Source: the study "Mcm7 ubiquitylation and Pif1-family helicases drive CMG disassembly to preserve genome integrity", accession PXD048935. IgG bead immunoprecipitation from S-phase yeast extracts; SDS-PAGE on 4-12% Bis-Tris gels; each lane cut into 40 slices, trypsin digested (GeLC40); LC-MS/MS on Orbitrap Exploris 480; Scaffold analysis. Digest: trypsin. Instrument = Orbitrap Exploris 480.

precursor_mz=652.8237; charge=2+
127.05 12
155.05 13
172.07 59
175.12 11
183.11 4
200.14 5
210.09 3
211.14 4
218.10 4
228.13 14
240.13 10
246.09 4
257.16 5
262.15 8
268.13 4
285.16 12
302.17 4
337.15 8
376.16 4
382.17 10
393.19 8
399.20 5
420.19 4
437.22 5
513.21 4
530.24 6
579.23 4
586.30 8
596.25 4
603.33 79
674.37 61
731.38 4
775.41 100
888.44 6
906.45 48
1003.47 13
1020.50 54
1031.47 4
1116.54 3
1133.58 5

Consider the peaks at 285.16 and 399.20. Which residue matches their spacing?
The distance between the peaks is 114.04, which fits the residue mass of asparagine (N), 114.04.

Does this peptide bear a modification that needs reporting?
No, none to report.

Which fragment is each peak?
{"175.12": "y1+", "262.15": "y2+", "393.19": "y3+", "603.33": "y5+", "674.37": "y6+", "775.41": "y7+", "906.45": "y8+", "1020.50": "y9+", "1133.58": "y10+", "172.07": "b2+", "285.16": "b3+", "399.20": "b4+", "530.24": "b5+", "376.16": "y3-NH3+", "586.30": "y5-NH3+", "888.44": "y8-H2O+", "1003.47": "y9-NH3+", "155.05": "b2-NH3+", "268.13": "b3-NH3+", "382.17": "b4-NH3+", "513.21": "b5-NH3+", "257.16": "a3+", "200.14": "int. NL-CO", "211.14": "int. PI", "218.10": "int. NM-CO", "228.13": "int. NL", "246.09": "int. NM"}

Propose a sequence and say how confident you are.
GNLNMTAPIMSR, probability 0.99